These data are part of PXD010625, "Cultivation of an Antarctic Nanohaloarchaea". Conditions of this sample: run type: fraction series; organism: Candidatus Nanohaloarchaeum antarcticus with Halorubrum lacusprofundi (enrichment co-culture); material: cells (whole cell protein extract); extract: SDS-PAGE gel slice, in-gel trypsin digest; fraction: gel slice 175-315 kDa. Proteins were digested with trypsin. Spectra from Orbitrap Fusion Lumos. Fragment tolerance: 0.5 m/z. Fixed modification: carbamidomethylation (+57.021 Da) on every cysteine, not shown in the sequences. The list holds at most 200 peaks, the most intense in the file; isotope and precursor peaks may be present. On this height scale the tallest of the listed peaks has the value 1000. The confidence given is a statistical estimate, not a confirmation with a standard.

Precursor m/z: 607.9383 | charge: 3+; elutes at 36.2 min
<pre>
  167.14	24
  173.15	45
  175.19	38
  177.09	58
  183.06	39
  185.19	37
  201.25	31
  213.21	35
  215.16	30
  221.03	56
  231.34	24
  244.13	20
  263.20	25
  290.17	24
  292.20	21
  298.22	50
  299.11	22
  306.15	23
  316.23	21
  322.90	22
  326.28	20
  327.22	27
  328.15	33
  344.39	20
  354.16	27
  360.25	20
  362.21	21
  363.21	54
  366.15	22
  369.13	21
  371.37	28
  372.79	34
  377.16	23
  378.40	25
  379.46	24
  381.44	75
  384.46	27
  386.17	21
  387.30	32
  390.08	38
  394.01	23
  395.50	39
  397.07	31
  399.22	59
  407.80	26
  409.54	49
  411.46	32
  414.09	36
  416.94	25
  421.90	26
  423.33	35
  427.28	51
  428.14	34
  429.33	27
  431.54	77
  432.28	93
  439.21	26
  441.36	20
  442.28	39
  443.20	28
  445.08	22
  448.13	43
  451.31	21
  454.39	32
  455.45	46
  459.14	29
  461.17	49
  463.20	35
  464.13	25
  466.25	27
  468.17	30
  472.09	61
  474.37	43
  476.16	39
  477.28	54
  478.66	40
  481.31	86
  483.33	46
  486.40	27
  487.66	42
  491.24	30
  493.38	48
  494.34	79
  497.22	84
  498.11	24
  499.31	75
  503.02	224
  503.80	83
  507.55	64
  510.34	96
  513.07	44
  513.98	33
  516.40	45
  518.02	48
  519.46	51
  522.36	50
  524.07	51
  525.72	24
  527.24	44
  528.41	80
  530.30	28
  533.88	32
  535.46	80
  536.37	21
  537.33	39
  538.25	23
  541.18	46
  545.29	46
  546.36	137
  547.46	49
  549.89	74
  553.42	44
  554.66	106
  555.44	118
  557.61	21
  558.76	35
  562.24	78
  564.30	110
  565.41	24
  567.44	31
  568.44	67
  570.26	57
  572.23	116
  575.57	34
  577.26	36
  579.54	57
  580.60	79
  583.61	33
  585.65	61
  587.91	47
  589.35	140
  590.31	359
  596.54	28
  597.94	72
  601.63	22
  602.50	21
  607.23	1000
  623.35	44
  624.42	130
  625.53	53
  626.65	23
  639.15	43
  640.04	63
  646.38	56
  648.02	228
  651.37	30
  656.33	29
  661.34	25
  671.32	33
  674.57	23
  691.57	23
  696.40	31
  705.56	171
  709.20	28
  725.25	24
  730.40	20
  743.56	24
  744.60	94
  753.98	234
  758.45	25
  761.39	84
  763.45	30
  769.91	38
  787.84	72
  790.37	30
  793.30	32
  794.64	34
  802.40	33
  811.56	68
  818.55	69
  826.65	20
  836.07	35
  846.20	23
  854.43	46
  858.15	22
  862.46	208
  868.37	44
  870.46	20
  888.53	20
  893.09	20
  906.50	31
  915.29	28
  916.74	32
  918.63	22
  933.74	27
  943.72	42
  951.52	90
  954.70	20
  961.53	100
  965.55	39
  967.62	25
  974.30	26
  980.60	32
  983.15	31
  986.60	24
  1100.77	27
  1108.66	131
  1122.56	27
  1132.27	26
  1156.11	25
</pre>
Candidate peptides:
  EADPDWFVTHNFMGR, 0.99
Mods: none | Molecular formula: C82H112N22O24S | Monoisotopic mass: 1820.7941 Da | Precursor error: -0.5 ppm | Explained intensity: 19% | Backbone bonds with an ion: 12 of 14 | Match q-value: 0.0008 | Measured neutral mass: 1820.793 Da | Order not shown by the fragments: E1-A2, M13-G14
Fragment ions:
- 173.15: a2
- 175.19: y1
- 201.25: b2
- 215.16: y2-NH3
- 298.22: b3-H2O
- 316.23: b3
- 363.21: y3
- 503.02: y12³⁺
- 510.34: y4
- 624.42: y5
- 625.53: y5 M+1
- 648.02: y10²⁺
- 705.56: y11²⁺
- 730.40: b12²⁺
- 753.98: y12²⁺
- 761.39: y6
- 811.56: y13²⁺
- 862.46: y7
- 961.53: y8
- 1108.66: y9